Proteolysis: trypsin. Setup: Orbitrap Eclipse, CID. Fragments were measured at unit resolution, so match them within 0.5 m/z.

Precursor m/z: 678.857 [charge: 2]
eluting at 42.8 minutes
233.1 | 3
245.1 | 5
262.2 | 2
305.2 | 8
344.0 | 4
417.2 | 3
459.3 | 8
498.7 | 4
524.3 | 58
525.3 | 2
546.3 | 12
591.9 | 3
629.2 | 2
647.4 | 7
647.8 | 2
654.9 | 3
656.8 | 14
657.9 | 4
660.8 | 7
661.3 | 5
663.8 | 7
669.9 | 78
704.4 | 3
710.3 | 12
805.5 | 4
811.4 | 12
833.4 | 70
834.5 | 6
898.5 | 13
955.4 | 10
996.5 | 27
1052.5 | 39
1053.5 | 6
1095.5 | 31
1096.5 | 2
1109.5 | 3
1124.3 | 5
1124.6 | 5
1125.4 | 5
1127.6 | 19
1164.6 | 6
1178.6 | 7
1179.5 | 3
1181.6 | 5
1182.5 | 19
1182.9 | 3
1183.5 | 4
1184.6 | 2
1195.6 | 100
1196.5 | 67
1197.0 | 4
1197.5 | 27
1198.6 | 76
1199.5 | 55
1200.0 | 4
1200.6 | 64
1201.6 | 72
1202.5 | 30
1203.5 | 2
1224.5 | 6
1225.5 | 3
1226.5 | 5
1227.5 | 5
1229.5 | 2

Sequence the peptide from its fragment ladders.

The precursor at m/z 678.857, charge 2+, has a neutral mass of 1355.699 Da.

Starting from water plus a proton (19.018), the y series reads from the C-terminus:
y2 262.2: +243.2 = a gap consistent with D + Q, or E + N, or G + W, or R + S
y4 524.3: +262.1 = a gap consistent with D + F, or D + M(+15.99), or M + M, or V + Y
y(n) 710.3: +186.0 = a gap consistent with W, or A + D, or E + G, or S + V
y(n) 811.4: +101.1 = T
y(n) 898.5: +87.1 = S
y(n) 955.4: +56.9 = G
Spacing between the final y ion and MH+: 401.3 = P with the terminal +304.21

The b series is read from the N-terminus and starts from a proton (1.007):
b2 459.3: +458.3 = a gap consistent with G + P, after taking off the terminal +304.21
b3 546.3: +87.0 = S
b4 647.4: +101.1 = T
b5 704.4: +57.0 = G
b6 833.4: +129.0 = E
b7 996.5: +163.1 = Y
b8 1095.5: +99.0 = V
b9 1182.5: +87.0 = S
Step from the final b ion to the whole peptide (MH+ - H2O): 156.2 = R

Peptide match (tmtpro)-PGSTGEYVSR; calc. mass 1355.701 Da.

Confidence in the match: 0.99
Fragment assignments: {"262.2": "y2", "524.3": "y4", "710.3": "y6", "811.4": "y7", "898.5": "y8", "955.4": "y9", "459.3": "b2", "546.3": "b3", "647.4": "b4", "704.4": "b5", "833.4": "b6", "996.5": "b7", "1095.5": "b8", "1182.5": "b9", "245.1": "y2-NH3", "1164.6": "b9-H2O", "805.5": "a6", "669.9": "precursor-H2O++", "525.3": "y4 isotope", "834.5": "b6 isotope", "1096.5": "b8 isotope"}